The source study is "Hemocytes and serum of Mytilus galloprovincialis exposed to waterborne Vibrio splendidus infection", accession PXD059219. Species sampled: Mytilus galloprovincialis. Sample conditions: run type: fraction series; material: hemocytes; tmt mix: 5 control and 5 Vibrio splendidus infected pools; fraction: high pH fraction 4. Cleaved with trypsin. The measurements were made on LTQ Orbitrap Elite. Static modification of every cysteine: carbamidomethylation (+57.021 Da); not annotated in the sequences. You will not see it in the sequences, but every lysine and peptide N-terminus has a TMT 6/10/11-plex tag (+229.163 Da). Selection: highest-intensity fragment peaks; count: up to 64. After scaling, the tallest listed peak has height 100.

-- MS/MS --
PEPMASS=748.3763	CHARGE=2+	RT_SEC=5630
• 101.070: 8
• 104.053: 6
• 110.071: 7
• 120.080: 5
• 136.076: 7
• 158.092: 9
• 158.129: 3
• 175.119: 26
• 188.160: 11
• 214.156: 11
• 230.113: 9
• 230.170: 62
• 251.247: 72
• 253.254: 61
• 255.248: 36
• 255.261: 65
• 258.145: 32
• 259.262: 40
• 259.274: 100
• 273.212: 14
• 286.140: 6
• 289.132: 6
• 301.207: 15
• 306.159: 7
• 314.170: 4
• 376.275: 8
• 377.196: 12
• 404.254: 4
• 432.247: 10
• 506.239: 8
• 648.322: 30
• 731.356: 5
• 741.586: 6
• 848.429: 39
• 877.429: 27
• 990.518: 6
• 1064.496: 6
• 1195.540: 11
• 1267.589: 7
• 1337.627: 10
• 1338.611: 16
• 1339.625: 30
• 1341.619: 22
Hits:
- AMTDTQLEAMR (prob. 99%)
PTMs: only the fixed ones | Molecular formula: C58[13C]4H107N16[15N]O21S2 | Intensity explained: 36% | Protein: Uncharacterized protein (MGAL_10B051171, A0A8B6FB57) | Observed mass: 1494.738 Da
Explained peaks: 175.12: y1; 306.16: y2; 377.20: y3; 506.24: y4; 848.43: y7; 1064.50: y9; 1195.54: y10; 301.21: b1; 432.25: b2; 648.32: b4; 877.43: b6; 990.52: b7; 158.09: y1-NH3; 289.13: y2-NH3; 731.36: b5-H2O; 273.21: a1; 404.25: a2; 314.17: int. LEA; 101.07: Imm-Q; 104.05: Imm-M; 230.17: intact tag